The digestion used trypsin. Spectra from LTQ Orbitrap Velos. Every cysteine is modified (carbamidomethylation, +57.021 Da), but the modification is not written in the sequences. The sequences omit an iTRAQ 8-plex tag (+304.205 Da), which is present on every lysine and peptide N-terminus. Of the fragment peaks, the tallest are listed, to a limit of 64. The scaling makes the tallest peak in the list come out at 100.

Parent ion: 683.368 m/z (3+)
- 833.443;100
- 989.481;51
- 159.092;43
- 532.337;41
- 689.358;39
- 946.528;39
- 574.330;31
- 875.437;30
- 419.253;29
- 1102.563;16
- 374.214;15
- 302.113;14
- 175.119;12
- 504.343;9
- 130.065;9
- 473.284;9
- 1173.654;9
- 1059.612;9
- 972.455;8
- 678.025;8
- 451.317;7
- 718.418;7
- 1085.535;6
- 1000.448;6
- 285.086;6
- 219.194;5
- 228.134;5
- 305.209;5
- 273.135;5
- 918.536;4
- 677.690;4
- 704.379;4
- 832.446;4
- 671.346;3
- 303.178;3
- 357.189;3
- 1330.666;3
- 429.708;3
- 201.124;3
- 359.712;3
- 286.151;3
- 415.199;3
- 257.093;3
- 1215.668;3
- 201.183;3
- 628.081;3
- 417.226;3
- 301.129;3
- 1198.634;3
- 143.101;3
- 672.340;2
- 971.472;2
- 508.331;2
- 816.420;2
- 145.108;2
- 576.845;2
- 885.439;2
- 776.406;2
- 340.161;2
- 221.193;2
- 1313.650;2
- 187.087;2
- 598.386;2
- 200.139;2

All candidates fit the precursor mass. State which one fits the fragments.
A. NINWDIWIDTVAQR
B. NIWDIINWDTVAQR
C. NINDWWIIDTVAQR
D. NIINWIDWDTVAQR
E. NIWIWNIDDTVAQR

Choice B (NIWDIINWDTVAQR). Totals of matched b and y ions: 9 for A, 17 for B, 8 for C, 10 for D and 10 for E.

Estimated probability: 99%
Assignments:
- y1, 175.119
- y2, 303.178
- y3, 374.214
- y4, 473.284
- y5, 574.330
- y6, 689.358
- y7, 875.437
- y8, 989.481
- y9, 1102.563
- y11, 1330.666
- b1, 419.253
- b2, 532.337
- b3, 718.418
- b4, 833.443
- b5, 946.528
- b6, 1059.612
- b7, 1173.654
- y2-NH3, 286.151
- y3-NH3, 357.189
- y6-H2O, 671.346
- y7-NH3++, 429.708
- y8-H2O, 971.472
- y8-NH3, 972.455
- y9-NH3, 1085.535
- y11-NH3, 1313.650
- b4-NH3, 816.420
- a2, 504.343
- a5, 918.536
- p-NH3+++, 677.690
- internal-IN-CO, 200.139
- internal-TV, 201.124
- internal-IN, 228.134
- internal-NW-CO, 273.135
- internal-NW, 301.129
- internal-WD, 302.113
- internal-IWD, 415.199
- W immonium, 159.092
- p-NH3+++ M+1, 678.025